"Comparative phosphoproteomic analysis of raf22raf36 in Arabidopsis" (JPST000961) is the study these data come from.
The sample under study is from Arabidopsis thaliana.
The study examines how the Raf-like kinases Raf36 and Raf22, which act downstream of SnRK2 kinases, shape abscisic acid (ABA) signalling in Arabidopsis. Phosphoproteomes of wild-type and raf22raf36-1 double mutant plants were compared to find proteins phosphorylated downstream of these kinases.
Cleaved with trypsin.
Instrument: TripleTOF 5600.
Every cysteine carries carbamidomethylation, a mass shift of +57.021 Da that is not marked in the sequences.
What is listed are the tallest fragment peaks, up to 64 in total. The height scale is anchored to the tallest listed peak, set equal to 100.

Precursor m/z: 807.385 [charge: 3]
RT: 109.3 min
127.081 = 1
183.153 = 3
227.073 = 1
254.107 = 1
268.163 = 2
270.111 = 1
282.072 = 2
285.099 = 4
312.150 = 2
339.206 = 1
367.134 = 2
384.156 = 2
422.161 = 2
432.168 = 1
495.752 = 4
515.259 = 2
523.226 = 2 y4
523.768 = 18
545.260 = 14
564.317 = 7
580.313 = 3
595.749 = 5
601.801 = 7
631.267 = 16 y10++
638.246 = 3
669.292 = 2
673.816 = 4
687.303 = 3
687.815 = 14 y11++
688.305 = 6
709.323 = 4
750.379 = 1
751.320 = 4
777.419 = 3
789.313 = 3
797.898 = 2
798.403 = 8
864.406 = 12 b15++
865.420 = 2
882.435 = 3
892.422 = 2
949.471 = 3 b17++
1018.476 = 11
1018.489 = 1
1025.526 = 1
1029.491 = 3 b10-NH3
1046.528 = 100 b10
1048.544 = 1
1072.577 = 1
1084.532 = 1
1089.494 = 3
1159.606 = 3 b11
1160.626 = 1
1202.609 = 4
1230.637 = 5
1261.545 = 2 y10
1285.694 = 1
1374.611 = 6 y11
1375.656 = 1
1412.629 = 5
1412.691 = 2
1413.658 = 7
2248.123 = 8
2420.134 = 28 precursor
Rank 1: ITM(ox)QILGSEGLKQT(ph)MLGNM(ox)DK
P(correct): 0.55
Not ruled out: ITM(ox)QILGSEGLKQT(ph)M(ox)LGNMDK (0.05); none of these (0.40)